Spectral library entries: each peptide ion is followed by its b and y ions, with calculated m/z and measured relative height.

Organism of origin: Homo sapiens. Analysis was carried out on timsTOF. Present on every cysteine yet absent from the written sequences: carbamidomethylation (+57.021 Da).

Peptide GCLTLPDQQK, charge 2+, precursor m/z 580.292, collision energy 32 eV
218.059 30 b_2
275.171 38 y_2
331.143 37 b_3
403.230 14 y_3
432.191 26 b_4
518.257 24 y_4
545.275 24 b_5
615.310 73 y_5
728.394 100 y_6
829.441 26 y_7
942.525 29 y_8
1013.472 20 b_9

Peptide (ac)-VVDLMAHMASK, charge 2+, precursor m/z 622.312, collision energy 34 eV
305.182 46 y_3
356.182 100 b_3
436.222 18 y_4
469.266 54 b_4
573.281 69 y_5
600.306 49 b_5
644.318 62 y_6
671.343 24 b_6
775.359 51 y_7
808.402 21 b_7
888.443 54 y_8
939.443 30 b_8
1003.470 40 y_9
1010.480 26 b_9
1097.512 29 b_10
1102.538 49 y_10

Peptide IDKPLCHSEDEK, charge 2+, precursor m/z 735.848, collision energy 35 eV
520.225 46 y_4
607.257 66 y_5
727.381 30 b_6
744.316 76 y_6
864.440 32 b_7
904.346 44 y_7
951.472 43 b_8
1114.483 100 y_9
1195.541 40 b_10
1324.584 25 b_11

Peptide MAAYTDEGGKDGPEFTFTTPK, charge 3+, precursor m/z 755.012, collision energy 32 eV
345.213 35 y_3
437.185 24 b_4
694.377 19 y_6
741.367 83 y_14(2+)
863.402 38 y_16(2+)
913.926 23 y_17(2+)
995.457 42 y_18(2+)
1030.976 100 y_19(2+)
1066.495 28 y_20(2+)

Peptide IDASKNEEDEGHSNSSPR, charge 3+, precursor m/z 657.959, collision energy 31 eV
229.118 15 b_2
272.172 27 y_2
300.155 14 b_3
324.159 4 y_6(2+)
359.204 18 y_3
387.187 15 b_4
392.688 46 y_7(2+)
421.199 50 y_8(2+)
446.236 17 y_4
485.720 66 y_9(2+)
501.722 9 b_9(2+)
515.282 14 b_5
543.234 38 y_10(2+)
560.279 44 y_5
594.754 22 b_11(2+)
607.755 23 y_11(2+)
629.325 16 b_6
647.311 100 y_6
663.284 25 b_12(2+)
672.277 12 y_12(2+)
706.800 31 b_13(2+)
729.298 95 y_13(2+)
758.368 30 b_7
763.821 26 b_14(2+)
784.370 36 y_7
793.346 16 y_14(2+)
807.337 9 b_15(2+)
836.862 18 y_15(2+)
841.391 13 y_8
850.853 20 b_16(2+)
872.380 24 y_16(2+)
887.411 15 b_8
899.380 12 b_17(2+)
929.894 27 y_17(2+)
970.434 12 y_9
1002.437 26 b_9
1085.461 11 y_10
1131.480 16 b_10
1188.501 10 b_11
1214.503 5 y_11
1325.560 6 b_12
1343.546 6 y_12
1457.589 10 y_13

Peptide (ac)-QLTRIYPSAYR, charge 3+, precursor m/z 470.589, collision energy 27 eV
338.182 26 y_2
385.208 33 b_3
409.219 36 y_3
409.232 20 b_6(2+)
496.251 100 y_4
501.274 24 b_8(2+)
541.309 12 b_4
618.325 20 b_10(2+)
914.509 22 b_7
1001.541 18 b_8

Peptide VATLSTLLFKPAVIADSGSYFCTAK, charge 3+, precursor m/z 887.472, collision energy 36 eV
272.160 33 b_3
319.198 74 y_3
385.245 45 b_4
472.277 59 b_5
479.228 63 y_4
537.832 29 b_10(2+)
568.240 54 y_10(2+)
573.324 82 b_6
586.358 39 b_11(2+)
603.758 47 y_11(2+)
621.876 51 b_12(2+)
626.297 86 y_5
660.300 46 y_12(2+)
671.411 100 b_13(2+)
686.408 60 b_7
727.953 72 b_14(2+)
763.471 34 b_15(2+)
789.360 47 y_6
793.880 51 y_15(2+)
799.492 50 b_8
820.985 37 b_16(2+)
857.927 15 y_16(2+)
864.501 54 b_17(2+)
876.392 78 y_7
931.461 53 y_17(2+)
933.413 77 y_8
936.527 28 b_19(2+)
946.561 33 b_9
988.003 74 y_18(2+)
1018.059 30 b_20(2+)
1020.445 56 y_9
1044.545 66 y_19(2+)
1074.656 33 b_10
1091.593 36 b_21(2+)
1095.069 27 y_20(2+)
1135.472 59 y_10
1138.585 73 y_21(2+)
1171.708 20 b_11
1195.127 24 y_22(2+)
1206.510 77 y_11
1242.746 14 b_12
1245.651 43 y_23(2+)
1281.170 27 y_24(2+)
1319.594 47 y_12
1341.814 11 b_13
1454.898 26 b_14
1586.752 28 y_15

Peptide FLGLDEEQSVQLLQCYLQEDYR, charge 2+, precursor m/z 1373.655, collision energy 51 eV
453.209 70 y_3
546.292 45 b_5
582.252 100 y_4
710.310 73 y_5
932.436 24 b_8
1118.536 40 b_10
1146.488 22 y_8
1274.547 35 y_9
1359.679 18 b_12

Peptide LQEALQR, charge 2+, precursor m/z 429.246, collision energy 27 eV
242.150 21 b_2
303.178 32 y_2
371.193 56 b_3
416.262 100 y_3
442.230 24 b_4
487.299 45 y_4
555.314 15 b_5
616.341 25 y_5
683.372 18 b_6
744.400 16 y_6

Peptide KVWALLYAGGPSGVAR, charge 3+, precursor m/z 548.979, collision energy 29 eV
246.156 51 y_2
350.690 69 y_8(2+)
402.246 59 y_4
473.281 43 b_8(2+)
485.287 19 b_4
489.278 42 y_5
501.792 47 b_9(2+)
524.283 70 y_11(2+)
586.331 66 y_6
598.371 69 b_5
643.352 61 y_7
700.374 100 y_8
700.390 28 b_14(2+)
711.455 70 b_6
771.411 71 y_9
874.519 47 b_7
934.474 21 y_10
945.556 32 b_8
1002.577 42 b_9
1047.558 45 y_11
1059.599 28 b_10

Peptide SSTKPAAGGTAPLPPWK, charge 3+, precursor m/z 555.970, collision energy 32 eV
333.192 16 y_2
350.685 36 b_8(2+)
369.221 18 y_6(2+)
379.196 38 b_9(2+)
429.719 23 b_10(2+)
430.245 13 y_3
465.238 13 b_11(2+)
527.298 100 y_4
572.304 18 b_6
583.322 9 y_12(2+)
631.848 23 y_13(2+)
640.382 22 y_5
643.341 8 b_7
667.359 14 b_15(2+)
700.362 19 b_8
737.434 46 y_6
757.384 22 b_9
760.399 15 b_16(2+)
789.936 24 y_16(2+)
808.472 20 y_7
858.432 22 b_10
909.519 35 y_8
929.469 12 b_11
966.541 8 y_9
1023.562 13 y_10
1165.636 11 y_12

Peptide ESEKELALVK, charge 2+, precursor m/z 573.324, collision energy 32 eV
246.181 23 y_2
346.124 64 b_3
359.265 69 y_3
430.302 56 y_4
474.219 100 b_4
543.386 28 y_5
603.262 47 b_5
672.429 81 y_6
716.346 43 b_6
787.383 39 b_7
800.524 77 y_7
900.467 40 b_8
929.567 23 y_8
999.536 49 b_9

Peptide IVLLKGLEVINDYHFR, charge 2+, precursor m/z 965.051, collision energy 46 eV
213.160 64 b_2
439.328 44 b_4
737.528 58 b_7
866.571 100 b_8
1192.575 55 y_9

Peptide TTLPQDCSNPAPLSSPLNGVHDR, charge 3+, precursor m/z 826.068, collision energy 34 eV
316.187 43 b_3
349.172 57 y_6(2+)
413.239 31 b_4
454.241 66 y_8(2+)
497.757 76 y_9(2+)
526.273 26 y_4
541.298 67 b_5
646.341 83 y_12(2+)
656.325 34 b_6
697.338 48 y_6
730.386 16 y_14(2+)
816.356 61 b_7
830.924 100 y_16(2+)
907.474 53 y_8
910.939 27 y_17(2+)
994.506 49 y_9
1017.431 30 b_9
1032.482 59 y_19(2+)
1081.008 39 y_20(2+)
1081.538 21 y_10
1114.483 30 b_10
1185.521 25 b_11
1291.675 38 y_12
1459.765 18 y_14